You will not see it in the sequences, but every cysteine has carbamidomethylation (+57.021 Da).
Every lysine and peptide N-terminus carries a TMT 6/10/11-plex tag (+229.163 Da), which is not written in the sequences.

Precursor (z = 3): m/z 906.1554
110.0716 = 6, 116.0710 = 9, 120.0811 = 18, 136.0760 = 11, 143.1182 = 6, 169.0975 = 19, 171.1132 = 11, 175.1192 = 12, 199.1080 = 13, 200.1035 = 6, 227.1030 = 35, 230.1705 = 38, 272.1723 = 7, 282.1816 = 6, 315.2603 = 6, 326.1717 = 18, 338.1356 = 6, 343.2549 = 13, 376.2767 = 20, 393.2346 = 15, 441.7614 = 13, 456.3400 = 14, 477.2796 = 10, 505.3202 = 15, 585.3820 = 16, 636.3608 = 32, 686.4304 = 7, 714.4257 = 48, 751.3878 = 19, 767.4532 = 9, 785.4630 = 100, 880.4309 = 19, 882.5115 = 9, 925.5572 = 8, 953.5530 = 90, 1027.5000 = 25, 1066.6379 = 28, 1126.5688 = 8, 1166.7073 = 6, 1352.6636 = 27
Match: IIEEAPAIVAQPEVFEDMEK (firm)
Modifications: only the fixed ones | Formula: C117[13C]8H200N24[15N]2O38S | Error: -0.1 ppm | Share of listed intensity explained: 88% | Bond coverage: 16 of 19 | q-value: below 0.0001 | Measured neutral mass: 2715.444 Da | Order not shown by the fragments: V9-Q11, P12-E13
Marked peaks: b5 = 785.4630, b7 = 953.5530, b4 = 714.4257, cleaved tag = 230.1705, internal PE = 227.1030, y3 = 636.3608, b8 = 1066.6379, y9 = 1352.6636, y6 = 1027.5000, y1 = 376.2767, internal AP = 169.0975, y5 = 880.4309, y4 = 751.3878, internal PEV = 326.1717, immonium F = 120.0811, b3 = 585.3820, y2 = 505.3202, b2 = 456.3400, internal PE-CO = 199.1080, b1 = 343.2549, internal VA = 171.1132, b5-H2O = 767.4532, b6 = 882.5115, y7 = 1126.5688, a7 = 925.5572, a4 = 686.4304, internal PAI = 282.1816, a1 = 315.2603, internal VA-CO = 143.1182, internal AQ = 200.1035

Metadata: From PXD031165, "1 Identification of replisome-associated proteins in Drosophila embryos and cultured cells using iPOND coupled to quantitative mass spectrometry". Sample: Drosophila melanogaster. Experimental condition: extract: iPOND streptavidin pull-down of EdU-labelled nascent chromatin; multiplexed conditions: EdU pulse and thymidine chase replicates. The sample was digested using trypsin. Fragmented by HCD.